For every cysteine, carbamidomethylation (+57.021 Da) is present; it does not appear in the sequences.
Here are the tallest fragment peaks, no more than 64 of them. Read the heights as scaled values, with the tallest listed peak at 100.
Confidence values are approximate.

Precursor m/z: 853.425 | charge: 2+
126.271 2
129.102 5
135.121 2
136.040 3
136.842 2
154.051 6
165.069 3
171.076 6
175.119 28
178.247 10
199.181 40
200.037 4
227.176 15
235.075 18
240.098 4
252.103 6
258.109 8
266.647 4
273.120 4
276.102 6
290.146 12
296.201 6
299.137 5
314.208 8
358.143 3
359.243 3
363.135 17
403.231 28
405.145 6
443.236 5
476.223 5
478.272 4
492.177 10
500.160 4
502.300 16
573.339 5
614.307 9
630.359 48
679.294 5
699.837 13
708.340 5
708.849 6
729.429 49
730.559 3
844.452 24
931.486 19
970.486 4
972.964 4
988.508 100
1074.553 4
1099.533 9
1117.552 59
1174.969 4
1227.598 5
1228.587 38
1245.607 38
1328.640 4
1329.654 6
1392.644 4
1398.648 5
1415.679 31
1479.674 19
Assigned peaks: y1+ +R (175.119); y2+ +D (290.146); y3+ +L (403.231); y4+ +V (502.300); y5+ +A (573.339); y6+ +G (630.359); y7+ +V (729.429); y8+ +D (844.452); y9+ +S (931.486); y10+ +G (988.508); y11+ +E (1117.552); y12+ +Q (1245.607); y13+ +M(ox) (1392.644); y14+ +S (1479.674); b2+ +II (227.176); b3+ +S (314.208); y2-NH3+ (273.120); y11-H2O+ (1099.533); y12-H2O+ (1227.598); y12-NH3+ (1228.587); y12-H2O++ (614.307); y13-CH4SO+ (1328.640); y14-CH4SO+ (1415.679); b3-H2O+ (296.201); b4-H2O+ (443.236); a2+ (199.181); int SM(ox) (235.075); int QE-H2O (240.098); int QE (258.109); int M(ox)Q (276.102); int SM(ox)Q (363.135); int M(ox)QE (405.145); int SM(ox)QE (492.177); y13-CH4SO+ M+1 (1329.654)
Hits:
1. IISM(ox)QEGSDVGAVLDR (prob. 99%)
PTMs: oxidation on M4
Chemical formula: C70H120N20O27S
Cleavages seen: 14 of 15
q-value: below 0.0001
Observed mass: 1704.835 Da

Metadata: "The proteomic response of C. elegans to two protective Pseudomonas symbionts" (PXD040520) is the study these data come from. The biological source of the sample is Caenorhabditis elegans. Sample details: material: whole body; genotype: wild type; treatment: Escherichia coli OP50 (control); time: 12 h post L4 (young adult); medium: peptone-free medium plates. Cleaved with trypsin. Mass spectrometer: Orbitrap Fusion Lumos. Fragmentation method: HCD.